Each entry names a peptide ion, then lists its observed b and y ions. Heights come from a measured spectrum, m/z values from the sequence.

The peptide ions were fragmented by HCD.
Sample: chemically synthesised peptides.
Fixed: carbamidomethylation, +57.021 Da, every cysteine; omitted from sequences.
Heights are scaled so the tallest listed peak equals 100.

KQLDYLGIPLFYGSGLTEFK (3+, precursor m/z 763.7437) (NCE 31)
147.113;8% [y1]
257.161;3% [b2]
294.181;27% [y2]
370.245;4% [b3]
381.213;1% [b6++]
409.724;4% [b7++]
423.224;8% [y3]
466.266;5% [b8++]
485.272;8% [b4]
501.251;2% [y9++]
514.792;9% [b9++]
524.271;23% [y4]
571.334;2% [b10++]
631.327;1% [y11++]
637.356;8% [y5]
648.335;14% [b5]
679.853;26% [y12++]
694.377;20% [y6]
761.419;10% [b6]
781.409;24% [y7]
818.441;75% [b7]
838.430;91% [y8]
931.525;100% [b8]
1001.494;68% [y9]
1028.578;4% [b9]
1141.662;21% [b10]
1148.562;57% [y10]
1261.646;12% [y11]
1288.730;9% [b11]
1358.699;24% [y12]

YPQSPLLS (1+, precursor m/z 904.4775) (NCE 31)
219.134;16% [y2]
261.123;31% [b2]
332.218;5% [y3]
389.182;39% [b3]
429.271;91% [y4]
476.214;100% [b4]
516.303;26% [y5]
573.267;10% [b5]
644.361;6% [y6]
686.351;29% [b6]
741.414;34% [y7]
799.435;31% [b7]

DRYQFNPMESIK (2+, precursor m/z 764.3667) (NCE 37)
147.113;45% [y1]
260.197;14% [y2]
272.135;7% [b2]
347.229;19% [y3]
412.688;24% [b6++]
435.199;5% [b3]
461.214;19% [b7++]
476.271;8% [y4]
526.735;1% [b8++]
563.257;16% [b4]
607.312;1% [y5]
704.365;11% [y6]
706.853;3% [y11++]
710.326;17% [b5]
824.369;100% [b6]
921.421;1% [b7]
965.476;1% [y8]
1052.462;14% [b8]
1181.504;22% [b9]
1268.536;15% [b10]
1381.620;1% [b11]

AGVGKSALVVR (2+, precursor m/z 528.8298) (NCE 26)
175.119;16% [y1]
228.134;8% [b3]
274.187;6% [y2]
285.156;11% [b4]
373.256;9% [y3]
386.756;10% [y7++]
413.251;12% [b5]
415.266;56% [y8++]
464.801;40% [y9++]
486.340;10% [y4]
493.311;31% [y10++]
500.283;8% [b6]
557.377;21% [y5]
571.320;5% [b7]
644.409;100% [y6]
684.404;5% [b8]
772.504;17% [y7]
783.472;8% [b9]
829.525;48% [y8]
882.541;7% [b10]
928.594;1% [y9]

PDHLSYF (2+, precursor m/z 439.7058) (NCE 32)
166.086;100% [y1]
213.087;3% [b2]
232.119;2% [b4++]
275.635;16% [b5++]
329.150;14% [y2]
350.146;54% [b3]
391.179;1% [y6++]
463.230;17% [b4]
550.262;31% [b5]
713.325;5% [b6]

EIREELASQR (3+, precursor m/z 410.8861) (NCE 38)
175.119;48% [y1]
195.608;1% [y3++]
303.178;17% [y2]
390.210;97% [y3]
399.235;9% [b3]
461.247;100% [y4]
494.762;7% [y8++]
528.278;14% [b4]
551.304;3% [y9++]
574.331;10% [y5]
657.320;37% [b5]
703.373;1% [y6]
770.404;5% [b6]
832.416;2% [y7]

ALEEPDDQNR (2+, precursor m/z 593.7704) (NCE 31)
175.119;4% [y1]
185.128;39% [b2]
314.171;19% [b3]
372.667;36% [y6++]
417.220;8% [y3]
443.214;7% [b4]
532.247;9% [y4]
744.327;100% [y6]
873.370;24% [y7]
1002.412;31% [y8]